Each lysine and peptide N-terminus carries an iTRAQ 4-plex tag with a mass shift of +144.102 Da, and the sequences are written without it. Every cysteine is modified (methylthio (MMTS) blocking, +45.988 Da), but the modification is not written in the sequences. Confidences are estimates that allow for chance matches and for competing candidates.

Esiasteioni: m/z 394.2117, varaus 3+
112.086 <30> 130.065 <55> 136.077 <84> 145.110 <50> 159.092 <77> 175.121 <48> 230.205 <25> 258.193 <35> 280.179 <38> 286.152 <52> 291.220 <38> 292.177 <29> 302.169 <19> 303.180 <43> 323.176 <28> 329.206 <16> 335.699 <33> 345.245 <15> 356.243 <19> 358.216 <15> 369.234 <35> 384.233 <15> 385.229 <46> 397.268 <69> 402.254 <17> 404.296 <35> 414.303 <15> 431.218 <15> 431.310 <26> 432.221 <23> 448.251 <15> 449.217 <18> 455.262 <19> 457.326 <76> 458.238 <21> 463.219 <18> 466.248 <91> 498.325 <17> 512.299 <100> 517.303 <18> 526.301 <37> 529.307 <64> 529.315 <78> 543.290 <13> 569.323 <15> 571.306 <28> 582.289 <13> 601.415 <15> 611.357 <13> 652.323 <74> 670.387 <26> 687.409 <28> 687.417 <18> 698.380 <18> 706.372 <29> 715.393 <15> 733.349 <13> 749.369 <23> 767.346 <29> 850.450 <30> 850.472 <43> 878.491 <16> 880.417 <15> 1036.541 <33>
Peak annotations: 175.12 y1+, 303.18 y2+, 466.25 y3+, 652.32 y4+, 767.35 y5+, 258.19 b1+, 529.32 b3+, 715.39 b4+, 286.15 y2-NH3+, 449.22 y3-NH3+, 397.27 b2-NH3+, 512.30 b3-NH3+, 698.38 b4-NH3+, 431.22 b5-NH3++, 687.41 a4+, 112.09 Imm-R-NH3, 136.08 Imm-Y, 159.09 Imm-W, 145.11 whole tag
Hits: {"IRDWYQR": "99%"}
Calculated monoisotopic mass: 1179.6271 Da
Precursor mass error: -11.7 ppm
Intensity explained: 45%
Bonds covered: 6 of 6
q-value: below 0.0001

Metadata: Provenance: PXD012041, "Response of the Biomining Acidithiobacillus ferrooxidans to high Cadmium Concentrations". The sample derives from Acidithiobacillus ferrooxidans ATCC 53993. Cells washed, sonicated; proteins precipitated, reduced (TCEP), alkylated (MMTS), trypsin-digested, iTRAQ 4-plex labelled (114 control, 115 adapted 100 mM CdSO4, 116 75 mM CdSO4 shock), pooled; nanoLC C18 250 min gradient, TripleTOF 5600 IDA. Experimental condition: strain: ATCC 53993; material: cells; itraq mix: control (114), adapted to 100 mM CdSO4 (115), 60 min shock in 75 mM CdSO4 (116). enzyme=trypsin. The instrument in this experiment was TripleTOF 5600.